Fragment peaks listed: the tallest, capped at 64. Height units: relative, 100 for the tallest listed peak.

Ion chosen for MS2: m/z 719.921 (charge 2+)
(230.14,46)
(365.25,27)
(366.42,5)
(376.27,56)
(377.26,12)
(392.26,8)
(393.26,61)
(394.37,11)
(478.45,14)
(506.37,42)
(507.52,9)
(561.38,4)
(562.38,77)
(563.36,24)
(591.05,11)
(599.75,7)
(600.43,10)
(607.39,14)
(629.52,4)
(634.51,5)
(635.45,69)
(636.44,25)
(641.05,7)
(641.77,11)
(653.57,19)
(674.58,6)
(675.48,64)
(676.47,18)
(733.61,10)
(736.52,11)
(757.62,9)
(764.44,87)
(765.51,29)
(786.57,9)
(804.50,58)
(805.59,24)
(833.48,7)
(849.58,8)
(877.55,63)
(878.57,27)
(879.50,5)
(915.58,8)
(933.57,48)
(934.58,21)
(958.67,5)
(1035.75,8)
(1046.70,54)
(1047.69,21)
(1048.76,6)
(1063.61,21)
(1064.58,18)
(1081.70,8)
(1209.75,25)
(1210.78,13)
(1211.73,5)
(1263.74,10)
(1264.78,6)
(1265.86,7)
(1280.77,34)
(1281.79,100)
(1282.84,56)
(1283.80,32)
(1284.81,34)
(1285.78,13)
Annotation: 376.27 (y1); 562.38 (y2); 675.48 (y3); 804.50 (y4); 933.57 (y5); 1046.70 (y6); 393.26 (b1); 506.37 (b2); 635.45 (b3); 764.44 (b4); 877.55 (b5); 1063.61 (b6); 786.57 (y4-H2O); 915.58 (y5-H2O); 365.25 (a1); 478.45 (a2); 607.39 (a3); 1035.75 (a6); 377.26 (y1 iso1); 394.37 (b1 iso1); 507.52 (b2 iso1); 563.36 (y2 iso1); 636.44 (b3 iso1); 676.47 (y3 iso1); 765.51 (b4 iso1); 805.59 (y4 iso1); 878.57 (b5 iso1); 934.58 (y5 iso1); 1047.69 (y6 iso1)
Sequence: [TMT6plex]-YLEELWK[TMT6plex] 99%
Mods: a TMT 6/10/11-plex tag on the N-terminus and a TMT 6/10/11-plex tag on K7
Calculated monoisotopic mass: 1437.8273 Da
Explained intensity: 64%
Bonds covered: 6 of 6
Observed mass: 1437.827 Da

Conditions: The sample material stems from Pelagomonas calceolata. Experimental condition: strain: CCMP1756; material: cells; medium: Aquil synthetic seawater; mixed conditions: iron replete, deplete and resupply at high and low light, day and night, plus pooled reference; fraction: 4. Proteolytic enzyme: trypsin. Instrument: LTQ Orbitrap Velos; fragmentation: CID. The fragment scans are low resolution (about ±0.5 m/z).